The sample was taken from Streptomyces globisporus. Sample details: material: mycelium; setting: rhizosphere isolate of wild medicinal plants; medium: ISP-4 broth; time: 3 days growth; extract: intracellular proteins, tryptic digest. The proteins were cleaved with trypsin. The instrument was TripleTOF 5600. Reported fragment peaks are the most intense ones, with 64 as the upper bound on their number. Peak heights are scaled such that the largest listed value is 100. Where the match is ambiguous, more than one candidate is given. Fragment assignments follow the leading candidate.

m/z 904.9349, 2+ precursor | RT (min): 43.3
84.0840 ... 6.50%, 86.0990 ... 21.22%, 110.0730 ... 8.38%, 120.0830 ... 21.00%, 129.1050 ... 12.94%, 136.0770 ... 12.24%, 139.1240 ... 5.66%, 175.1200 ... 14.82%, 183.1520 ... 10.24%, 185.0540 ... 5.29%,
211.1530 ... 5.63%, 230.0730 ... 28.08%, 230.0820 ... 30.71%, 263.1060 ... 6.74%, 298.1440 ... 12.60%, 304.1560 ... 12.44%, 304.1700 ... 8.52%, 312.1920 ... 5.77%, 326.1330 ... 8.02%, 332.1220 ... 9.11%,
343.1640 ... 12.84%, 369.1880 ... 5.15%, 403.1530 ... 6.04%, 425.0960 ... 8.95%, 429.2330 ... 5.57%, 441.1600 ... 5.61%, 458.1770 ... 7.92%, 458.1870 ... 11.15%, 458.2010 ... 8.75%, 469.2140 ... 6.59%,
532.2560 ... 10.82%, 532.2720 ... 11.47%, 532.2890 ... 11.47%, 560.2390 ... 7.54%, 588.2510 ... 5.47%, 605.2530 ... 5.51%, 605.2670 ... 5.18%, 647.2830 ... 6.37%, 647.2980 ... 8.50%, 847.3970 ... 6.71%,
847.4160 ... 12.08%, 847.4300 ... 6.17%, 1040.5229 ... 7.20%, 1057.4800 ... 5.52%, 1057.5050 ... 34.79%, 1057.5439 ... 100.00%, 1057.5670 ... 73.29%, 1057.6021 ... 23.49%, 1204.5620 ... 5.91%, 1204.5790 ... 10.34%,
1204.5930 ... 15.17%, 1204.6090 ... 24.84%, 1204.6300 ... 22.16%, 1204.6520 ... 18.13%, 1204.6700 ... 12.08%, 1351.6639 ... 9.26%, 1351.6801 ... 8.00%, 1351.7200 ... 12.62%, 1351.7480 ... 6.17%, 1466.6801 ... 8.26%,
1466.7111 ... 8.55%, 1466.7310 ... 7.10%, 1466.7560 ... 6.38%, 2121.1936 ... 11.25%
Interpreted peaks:
175.12,y1
304.16,y2
532.27,y4
647.30,y5
847.42,y7
1057.54,y9
1204.63,y10
1351.68,y11
1466.71,y12
847.43,y14^2
230.07,b2
343.16,b3
458.19,b4
605.25,b5
1040.52,y9-17
326.13,b3-17
441.16,b4-17
312.19,int(PLT)
429.23,int(LTVD)
86.10,imm(L/I)
120.08,imm(F)
ID: DNLDFFPLTVDVEER
Match probability: 0.99
Elemental formula: C81H121N19O28 | Intensity explained: 39% | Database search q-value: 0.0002 | From protein: Polyribonucleotide nucleotidyltransferase (pnp, A0ABN8UVS2) | Taxon: Streptomyces globisporus